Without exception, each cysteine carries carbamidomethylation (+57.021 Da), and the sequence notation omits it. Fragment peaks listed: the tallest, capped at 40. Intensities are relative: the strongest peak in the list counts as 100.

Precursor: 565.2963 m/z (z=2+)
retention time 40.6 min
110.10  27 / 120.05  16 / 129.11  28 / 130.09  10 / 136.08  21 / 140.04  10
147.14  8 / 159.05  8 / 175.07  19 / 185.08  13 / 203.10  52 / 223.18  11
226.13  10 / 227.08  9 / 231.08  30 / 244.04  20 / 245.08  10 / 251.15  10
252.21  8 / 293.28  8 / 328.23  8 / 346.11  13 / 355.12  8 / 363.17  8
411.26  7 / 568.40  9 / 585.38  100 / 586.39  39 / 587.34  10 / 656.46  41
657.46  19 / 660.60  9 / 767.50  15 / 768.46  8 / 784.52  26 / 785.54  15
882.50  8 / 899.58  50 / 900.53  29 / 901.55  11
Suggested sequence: TEDQAPSLIR, 0.99
Mods: none
Elemental formula: C47H80N14O18
Monoisotopic mass: 1128.5775 Da
Error: +0.5 ppm
Intensity explained: 64%
Backbone bonds with an ion: 5 of 9
Source protein: Latent-transforming growth factor beta-binding protein 2 (Ltbp2, O08999)
Protein positions: 1393-1402
Neutral mass: 1128.578 Da
Order taken from the database: T1-E2, P6-I9
Matched peaks: 175.07 [y1+] | 203.10 [a2+] | 231.08 [b2+] | 293.28 [y5++] | 328.23 [b3-H2O+] | 346.11 [b3+] | 568.40 [y5-NH3+] | 585.38 [y5+] | 586.39 [y5+ 13C] | 656.46 [y6+] | 657.46 [y6+ 13C] | 767.50 [y7-NH3+] | 768.46 [y7-NH3+ 13C] | 784.52 [y7+] | 785.54 [y7+ 13C] | 882.50 [y8-NH3+] | 899.58 [y8+] | 900.53 [y8+ 13C]

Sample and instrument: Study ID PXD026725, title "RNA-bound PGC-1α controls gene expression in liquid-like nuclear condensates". Taxon: Mus musculus. Digest: trypsin. Fragment m/z values are accurate only to about 0.5.